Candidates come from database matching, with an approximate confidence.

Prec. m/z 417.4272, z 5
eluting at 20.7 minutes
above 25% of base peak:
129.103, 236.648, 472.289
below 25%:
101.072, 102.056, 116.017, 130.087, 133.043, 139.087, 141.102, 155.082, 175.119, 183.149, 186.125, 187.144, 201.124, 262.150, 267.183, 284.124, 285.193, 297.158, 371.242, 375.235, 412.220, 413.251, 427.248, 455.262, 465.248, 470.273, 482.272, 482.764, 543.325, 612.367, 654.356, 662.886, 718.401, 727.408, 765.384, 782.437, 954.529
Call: GKVQGC(cam)ETLRPGEKAPLSR, 99%
Calculated mass: 2082.1004 Da
Matched intensity: 63%
Bond coverage: 13 of 18
Organism: Homo sapiens
Order taken from the database: G1-K2, L9-R10, P11-K14
Peak assignments:
175.119 y1
262.150 y2
375.235 y3
472.289 y4
236.648 y4^2
543.325 y5
954.529 y9
612.367 y11^2
662.886 y12^2
727.408 y13^2
186.125 b2
285.193 b3
413.251 b4
470.273 b5
455.262 y4-NH3
718.401 y13-H2O^2
267.183 b3-H2O
155.082 internal PG
201.124 internal LS
284.124 internal PGE
371.242 internal TLR
412.220 internal PGEK
101.072 imm(Q)
102.056 imm(E)
133.043 imm(C(cam))

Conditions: Source species: Homo sapiens. Sample details: material: peripheral blood mononuclear cells; treatment: untreated control; extract: cytoplasmic proteins; method: LC-MS/MS, Q Exactive. Digestion enzyme: trypsin. The fragments were produced by HCD.